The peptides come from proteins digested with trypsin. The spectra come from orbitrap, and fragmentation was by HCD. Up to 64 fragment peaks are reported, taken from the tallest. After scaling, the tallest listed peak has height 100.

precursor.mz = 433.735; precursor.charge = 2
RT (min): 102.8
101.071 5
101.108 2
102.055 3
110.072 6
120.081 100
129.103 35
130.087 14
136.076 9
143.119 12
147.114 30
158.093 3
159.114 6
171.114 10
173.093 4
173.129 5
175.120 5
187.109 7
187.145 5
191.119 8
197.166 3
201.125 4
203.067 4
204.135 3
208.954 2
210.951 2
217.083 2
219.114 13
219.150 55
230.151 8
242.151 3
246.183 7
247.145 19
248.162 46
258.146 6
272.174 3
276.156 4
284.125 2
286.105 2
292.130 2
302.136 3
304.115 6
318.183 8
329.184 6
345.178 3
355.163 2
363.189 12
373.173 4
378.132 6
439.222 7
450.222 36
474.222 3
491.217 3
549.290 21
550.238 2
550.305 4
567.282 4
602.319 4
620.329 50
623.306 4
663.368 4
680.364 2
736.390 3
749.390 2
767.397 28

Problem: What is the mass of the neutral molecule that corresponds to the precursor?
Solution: (m/z − 1.00728) × 2 = 865.455 Da.

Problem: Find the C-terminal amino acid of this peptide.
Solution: Residue: lysine (K).

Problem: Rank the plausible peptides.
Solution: VFAVSDTK
Confidence: 0.99

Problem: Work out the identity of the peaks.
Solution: y1+ = 147.114, y2+ = 248.162, y3+ = 363.189, y4+ = 450.222, y5+ = 549.290, y6+ = 620.329, y7+ = 767.397, b2+ = 247.145, b3+ = 318.183, y1-H2O+ = 129.103, y1-NH3+ = 130.087, y2-H2O+ = 230.151, y3-H2O+ = 345.178, y6-H2O+ = 602.319, y7-H2O+ = 749.390, a2+ = 219.150, int(AV-CO) = 143.119, int(VS-CO) = 159.114, int(AV) = 171.114, int(VS) = 187.109, int(FA-CO) = 191.119, int(SD) = 203.067, int(DT) = 217.083, int(FA) = 219.114, int(AVS) = 258.146, int(VSD-H2O) = 284.125, int(SDT-H2O) = 286.105, int(VSD) = 302.136, int(SDT) = 304.115, int(AVSD) = 373.173, Imm-K = 101.108, Imm-F = 120.081